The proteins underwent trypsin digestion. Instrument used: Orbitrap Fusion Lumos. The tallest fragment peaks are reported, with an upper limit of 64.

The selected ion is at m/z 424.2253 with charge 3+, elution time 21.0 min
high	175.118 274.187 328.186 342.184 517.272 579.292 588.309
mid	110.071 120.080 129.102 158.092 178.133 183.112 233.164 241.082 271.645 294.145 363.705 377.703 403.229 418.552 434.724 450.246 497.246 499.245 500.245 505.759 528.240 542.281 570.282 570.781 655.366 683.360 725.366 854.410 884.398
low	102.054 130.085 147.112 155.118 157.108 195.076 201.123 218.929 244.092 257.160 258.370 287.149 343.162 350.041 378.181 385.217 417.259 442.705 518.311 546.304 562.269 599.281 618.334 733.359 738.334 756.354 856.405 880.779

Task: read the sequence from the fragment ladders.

The precursor has m/z 424.2253 and charge 3+, which gives a neutral mass of 1269.654 Da.

Series: y; read from: C-terminus; start: water plus a proton (19.018):
y1 175.118: +156.100 = R
y2 274.187: +99.069 = V
y3 403.229: +129.042 = E
y4 517.272: +114.043 = N
y5 588.309: +71.037 = A
y6 725.366: +137.057 = H
y7 854.410: +129.044 = E
From the last y ion to the intact peptide (MH+): 416.25 = an unresolved gap

b series, N-terminal residue first, counted from a proton (1.007):
b(n) 417.259: +416.252 = an unresolved gap
b(n) 546.304: +129.045 = E
b(n) 683.360: +137.056 = H

Reading, N- to C-terminus: [416.252]EHANEVR (unresolved stretches are given as masses).

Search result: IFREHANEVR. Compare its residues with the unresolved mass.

IFR weighs 416.254, for the gap of 416.252.
Its calculated mass is 1269.658 Da, and the precursor gives 1269.654.

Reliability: 0.99
Marked peaks: 579.292 = y9++ | 274.187 = y2+ | 517.272 = y4+ | 588.309 = y5+ | 342.184 = b5++ | 175.118 = y1+ | 683.360 = b5+ | 570.781 = y9-NH3++ | 403.229 = y3+ | 570.282 = y9-H2O++ | 497.246 = y8-NH3++ | 505.759 = y8++ | 377.703 = b6++ | 120.080 = immonium F | 500.245 = y4-NH3+ | 854.410 = y7+ | 110.071 = immonium H | 418.552 = parent-NH3+++ | 499.245 = b8++ | 158.092 = y1-NH3+ | 655.366 = a5+ | 434.724 = b7++ | 233.164 = a2+ | 725.366 = y6+ | 257.160 = y2-NH3+ | 518.311 = a4+ | 546.304 = b4+ | 385.217 = y3-H2O+ | 244.092 = int(NE) | 417.259 = b3+ | 157.108 = y1-H2O+ | 343.162 = int(NEV) | 102.054 = immonium E